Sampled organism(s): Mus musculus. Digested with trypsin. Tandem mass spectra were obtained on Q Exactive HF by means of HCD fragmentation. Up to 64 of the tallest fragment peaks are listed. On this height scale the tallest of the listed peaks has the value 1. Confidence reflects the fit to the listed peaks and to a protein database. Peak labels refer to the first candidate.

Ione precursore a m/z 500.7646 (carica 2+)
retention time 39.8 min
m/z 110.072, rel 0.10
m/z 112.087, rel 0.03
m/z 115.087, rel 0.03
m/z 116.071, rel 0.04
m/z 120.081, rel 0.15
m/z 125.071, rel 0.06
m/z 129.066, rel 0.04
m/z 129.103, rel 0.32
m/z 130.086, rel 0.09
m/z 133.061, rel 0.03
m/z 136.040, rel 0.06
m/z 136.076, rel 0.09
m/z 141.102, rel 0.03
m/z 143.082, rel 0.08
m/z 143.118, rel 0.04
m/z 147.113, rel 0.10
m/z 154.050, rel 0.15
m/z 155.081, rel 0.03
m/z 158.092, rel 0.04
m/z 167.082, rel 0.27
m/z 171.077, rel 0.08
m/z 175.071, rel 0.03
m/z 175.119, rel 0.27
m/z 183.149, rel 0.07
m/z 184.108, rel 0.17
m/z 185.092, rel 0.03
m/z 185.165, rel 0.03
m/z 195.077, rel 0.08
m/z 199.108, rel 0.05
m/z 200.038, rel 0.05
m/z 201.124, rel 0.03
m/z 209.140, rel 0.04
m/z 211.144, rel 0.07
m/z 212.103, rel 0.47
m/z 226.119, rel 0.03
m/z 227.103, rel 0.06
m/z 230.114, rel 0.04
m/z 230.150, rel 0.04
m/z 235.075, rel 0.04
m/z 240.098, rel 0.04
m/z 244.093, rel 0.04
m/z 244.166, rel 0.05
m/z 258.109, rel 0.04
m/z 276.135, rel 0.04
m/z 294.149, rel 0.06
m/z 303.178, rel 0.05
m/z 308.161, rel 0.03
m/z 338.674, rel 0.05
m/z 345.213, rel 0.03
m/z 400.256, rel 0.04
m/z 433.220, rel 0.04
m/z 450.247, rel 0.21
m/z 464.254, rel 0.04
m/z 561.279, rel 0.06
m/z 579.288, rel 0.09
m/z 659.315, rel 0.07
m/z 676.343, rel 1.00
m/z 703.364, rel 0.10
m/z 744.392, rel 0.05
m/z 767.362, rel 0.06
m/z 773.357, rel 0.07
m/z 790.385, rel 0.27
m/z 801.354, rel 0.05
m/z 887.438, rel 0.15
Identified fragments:
imm. R-NH3: 112.09
imm. F: 120.08
y1-NH3: 158.09
y1: 175.12
a2: 183.15
int PN-CO: 184.11
int PE-CO: 199.11
b2: 211.14
int PN: 212.10
int PE: 227.10
int FQ: 276.14
y2: 303.18
b3-NH3: 308.16
y5++: 338.67
y3-NH3: 433.22
y3: 450.25
y4-H2O: 561.28
y4: 579.29
y5-NH3: 659.32
y5: 676.34
y6-NH3: 773.36
y6: 790.39
y7: 887.44
Candidate: IPNPEFQR [99%]
Mods: none
Calculated monoisotopic mass: 999.5138 Da
Precursor mass error: +0.9 ppm
Backbone bonds with an ion: 7 of 7
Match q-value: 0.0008
Protein match: X-ray repair cross-complementing protein 5 (Xrcc5, P27641)
Location: 482-489
Protein's organism: Mus musculus
Stretches of unproven order: none